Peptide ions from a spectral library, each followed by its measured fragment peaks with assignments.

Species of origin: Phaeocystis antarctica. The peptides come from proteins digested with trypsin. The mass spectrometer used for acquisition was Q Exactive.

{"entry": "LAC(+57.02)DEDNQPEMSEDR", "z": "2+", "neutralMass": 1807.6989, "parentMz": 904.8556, "Mz": [133.043,157.133,175.118,185.129,276.064,290.145,405.105,460.187,506.219,515.720,863.355,974.386,991.404,1105.458,1220.478,1221.498,1353.657], "i": [297,103,316,72,139,109,117,79,281,74,1000,130,112,114,444,228,114], "ann": ["imm(C(cam))","a2","y1","b2","internal C(+57.02)D","y2","internal C(+57.02)DE","b4","y4","","y7","y8-NH3","y8","y9","y10","",""]}
Probability: 0.99

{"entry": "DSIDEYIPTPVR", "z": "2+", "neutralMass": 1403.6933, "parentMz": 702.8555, "Mz": [101.071,102.055,104.053,110.071,120.081,129.102,130.086,136.076,143.118,147.113,159.091,159.112,167.081,169.097,171.112,175.119,185.092,187.108,187.143,197.128,199.181,201.123,203.067,215.139,217.082,229.118,233.095,242.148,243.134,245.076,298.139,371.237,408.140,569.340,585.332,682.423,845.488,974.532,1089.553,1090.539], "i": [264,176,237,178,579,370,172,655,143,255,180,116,120,147,150,344,155,145,202,128,255,289,167,125,123,271,128,157,115,179,213,152,115,1000,117,259,231,207,317,120], "ann": ["","imm(E)","","","","","","imm(Y)","","","","","","","","y1","","","","","","","b2","","","","","","","","b3-H2O","y3","internal DEY","y5","","y6","y7","y8","y9",""]}
Probability: 0.99

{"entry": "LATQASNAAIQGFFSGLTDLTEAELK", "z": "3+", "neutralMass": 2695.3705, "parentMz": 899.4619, "Mz": [185.128,186.087,197.128,211.143,229.117,242.149,259.139,260.196,274.117,277.149,300.154,311.170,455.259,460.275,473.270,510.287,563.794,589.317,609.359,690.364,740.357,757.382,784.368,803.448,810.407,811.395,828.417,918.473,941.503,968.491,1019.520,1083.513,1090.546,1126.576,1132.605,1189.622,1276.658,1395.700,1423.723,1627.815], "i": [82,86,93,84,172,88,82,145,86,222,85,139,127,156,1000,90,135,113,144,205,87,177,81,163,124,146,248,250,113,105,502,87,118,146,104,377,354,81,227,82], "ann": ["b2","internal NA","","","internal DL","internal IQ","","y2","","","","","","y4","","","","y5","","y6","b8-NH3","b8","","y7","b9-H2O","b9-NH3","b9","y8","b10","","y9","","","b12","y10","y11","y12","","y13","y15"]}
Probability: 0.99